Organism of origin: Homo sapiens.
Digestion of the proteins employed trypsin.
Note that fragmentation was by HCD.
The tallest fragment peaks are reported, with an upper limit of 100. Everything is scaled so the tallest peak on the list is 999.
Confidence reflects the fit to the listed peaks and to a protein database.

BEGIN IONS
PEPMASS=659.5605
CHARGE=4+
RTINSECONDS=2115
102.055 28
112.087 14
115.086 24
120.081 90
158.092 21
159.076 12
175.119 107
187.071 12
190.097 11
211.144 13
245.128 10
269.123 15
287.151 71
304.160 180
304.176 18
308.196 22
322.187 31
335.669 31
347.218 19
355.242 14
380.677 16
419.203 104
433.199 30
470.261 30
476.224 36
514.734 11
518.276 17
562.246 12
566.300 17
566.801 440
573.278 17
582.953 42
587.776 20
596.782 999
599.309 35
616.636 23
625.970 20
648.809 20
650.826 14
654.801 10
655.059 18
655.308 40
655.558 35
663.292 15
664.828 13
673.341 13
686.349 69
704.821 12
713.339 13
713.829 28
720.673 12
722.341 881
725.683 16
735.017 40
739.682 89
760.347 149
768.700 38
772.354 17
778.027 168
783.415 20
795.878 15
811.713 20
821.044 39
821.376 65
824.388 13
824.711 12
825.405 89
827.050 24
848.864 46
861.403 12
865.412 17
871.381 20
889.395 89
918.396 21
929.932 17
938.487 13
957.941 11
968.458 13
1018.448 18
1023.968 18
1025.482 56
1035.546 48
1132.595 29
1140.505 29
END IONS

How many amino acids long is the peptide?
22 residues in total.

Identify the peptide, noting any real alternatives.
FRDGPPLRGSNMDFREPTEEER
Posterior probability: 0.99

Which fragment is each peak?
175.119 = y_1; 304.160 = y_2; 433.199 = y_3; 562.246 = y_4; 663.292 = y_5; 760.347 = y_6; 380.677 = y_6++; 889.395 = y_7; 596.782 = y_9++; 848.864 = y_14++; 720.673 = y_18+++; 739.682 = y_19+++; 304.176 = b_2; 419.203 = b_3; 476.224 = b_4; 573.278 = b_5; 335.669 = b_6++; 783.415 = b_7; 470.261 = b_8++; 599.309 = b_11++; 664.828 = b_12++; 722.341 = b_13++; 795.878 = b_14++; 582.953 = b_15+++; 625.970 = b_16+++; 735.017 = b_19+++; 778.027 = b_20+++; 821.044 = b_21+++; 158.092 = y_1-NH3; 871.381 = y_7-H2O; 514.734 = y_8-NH3++; 587.776 = y_9-H2O++; 918.396 = y_15-NH3++; 287.151 = b_2-NH3; 713.339 = b_13-H2O++; 713.829 = b_13-NH3++; 865.412 = b_15-NH3++; 929.932 = b_16-NH3++; 655.059 = prec-H2O++++; 655.308 = prec-NH3++++; 211.144 = int PL; 308.196 = int PPL; 102.055 = Imm-E; 112.087 = Imm-R-NH3; 120.081 = Imm-F; 655.558 = prec-NH3++++ 13C; 821.376 = b_21+++ 13C

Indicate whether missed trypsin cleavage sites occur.
n = 3; after R2, R8 and R15.

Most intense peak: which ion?
The signal at m/z 596.782 corresponds to y_9++, namely the last 9 residues (FREPTEEER), charge 2+.

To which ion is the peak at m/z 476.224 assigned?
It is b_4 at m/z 476.224: the first 4 residues (FRDG), charge 1+.